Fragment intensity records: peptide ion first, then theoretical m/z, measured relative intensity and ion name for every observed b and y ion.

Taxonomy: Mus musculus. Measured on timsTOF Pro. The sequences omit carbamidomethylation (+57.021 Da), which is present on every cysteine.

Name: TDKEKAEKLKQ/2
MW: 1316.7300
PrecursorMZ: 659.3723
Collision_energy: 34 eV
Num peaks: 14
345.177 46 b3
388.255 41 y3
474.219 100 b4
516.350 48 y4
602.314 55 b5
645.393 74 y5
673.352 29 b6
716.430 31 y6
802.394 76 b7
844.525 62 y7
930.489 55 b8
973.568 40 y8
1043.573 43 b9
1101.663 35 y9

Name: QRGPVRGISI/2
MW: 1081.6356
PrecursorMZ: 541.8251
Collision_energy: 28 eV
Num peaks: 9
342.188 25 b3
389.239 37 y4
538.310 27 b5
545.341 41 y5
644.409 21 y6
694.411 4 b6
741.462 29 y7
798.483 100 y8
864.516 24 b8

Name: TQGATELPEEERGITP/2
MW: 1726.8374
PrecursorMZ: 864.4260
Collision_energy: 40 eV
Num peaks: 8
459.220 100 b5
588.262 57 b6
672.367 48 y6
701.346 83 b7
801.410 75 y7
930.453 82 y8
1027.505 79 y9
1056.484 70 b10

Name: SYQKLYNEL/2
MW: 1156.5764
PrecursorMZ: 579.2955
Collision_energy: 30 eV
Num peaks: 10
379.161 54 b3
507.256 63 b4
538.251 31 y4
620.340 49 b5
651.335 70 y5
779.430 37 y6
783.404 100 b6
897.446 37 b7
907.488 86 y7
1026.489 47 b8

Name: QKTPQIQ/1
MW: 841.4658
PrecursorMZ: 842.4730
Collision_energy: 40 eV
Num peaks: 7
358.208 33 b3
388.219 36 y3
485.272 100 y4
583.320 42 b5
586.320 39 y5
696.404 40 b6
714.414 38 y6

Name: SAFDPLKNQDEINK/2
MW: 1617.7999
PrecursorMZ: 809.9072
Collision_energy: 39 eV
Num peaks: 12
306.145 100 b3
374.240 42 y3
421.172 72 b4
503.282 52 y4
518.225 59 b5
618.309 45 y5
631.309 44 b6
746.368 76 y6
759.404 58 b7
860.411 31 y7
988.506 47 y8
1001.505 10 b9

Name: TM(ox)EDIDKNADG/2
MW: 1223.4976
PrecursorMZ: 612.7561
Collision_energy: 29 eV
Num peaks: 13
376.146 17 y4
378.133 31 b3
493.160 41 b4
504.241 29 y5
606.244 28 b5
619.268 100 y6
721.271 39 b6
732.352 42 y7
847.379 64 y8
849.366 14 b7
963.409 29 b8
976.422 85 y9
1034.446 39 b9

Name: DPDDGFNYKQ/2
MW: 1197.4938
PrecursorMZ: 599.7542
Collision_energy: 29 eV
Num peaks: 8
328.114 45 b3
552.278 46 y4
756.367 49 y6
761.274 69 b7
871.394 39 y7
924.337 50 b8
986.421 100 y8
1052.432 53 b9

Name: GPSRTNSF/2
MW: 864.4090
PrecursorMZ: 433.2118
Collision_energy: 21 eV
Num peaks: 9
367.161 17 y3
398.215 25 b4
468.209 15 y4
499.262 21 b5
613.305 80 b6
624.310 21 y5
700.337 68 b7
711.342 100 y6
808.395 13 y7

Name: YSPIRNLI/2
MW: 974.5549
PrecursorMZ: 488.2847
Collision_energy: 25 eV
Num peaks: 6
515.330 46 y4
628.414 13 y5
725.467 100 y6
731.383 18 b6
812.499 39 y7
844.468 23 b7

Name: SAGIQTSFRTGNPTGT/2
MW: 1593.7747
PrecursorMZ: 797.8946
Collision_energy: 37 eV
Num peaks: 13
329.182 100 b4
375.187 79 y4
457.241 21 b5
489.230 8 y5
546.252 27 y6
558.288 50 b6
645.320 80 b7
647.299 29 y7
792.389 17 b8
803.401 32 y8
948.490 28 b9
950.469 7 y9
1037.501 65 y10

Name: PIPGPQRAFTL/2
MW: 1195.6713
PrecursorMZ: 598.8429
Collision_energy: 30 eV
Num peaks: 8
365.218 61 b4
590.330 27 b6
607.356 39 y5
735.415 40 y6
817.468 44 b8
832.468 37 y7
889.489 57 y8
986.542 100 y9

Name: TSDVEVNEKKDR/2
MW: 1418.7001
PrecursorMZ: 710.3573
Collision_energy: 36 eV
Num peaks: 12
304.114 77 b3
403.182 18 b4
418.241 100 y3
532.225 50 b5
546.336 47 y4
631.293 62 b6
675.378 76 y5
745.336 64 b7
789.421 86 y6
874.379 33 b8
888.490 89 y7
1017.532 63 y8

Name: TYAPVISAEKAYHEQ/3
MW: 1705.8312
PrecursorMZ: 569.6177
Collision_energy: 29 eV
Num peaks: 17
336.155 18 b3
413.178 16 y3
531.746 12 y9 2+
532.277 4 b5
576.241 11 y4
588.288 26 y10 2+
637.822 14 y11 2+
647.278 13 y5
686.349 53 y12 2+
716.367 10 b13 2+
721.867 100 y13 2+
775.373 18 y6
803.399 16 y14 2+
803.430 6 b8
904.416 11 y7
975.453 25 y8
1062.485 12 y9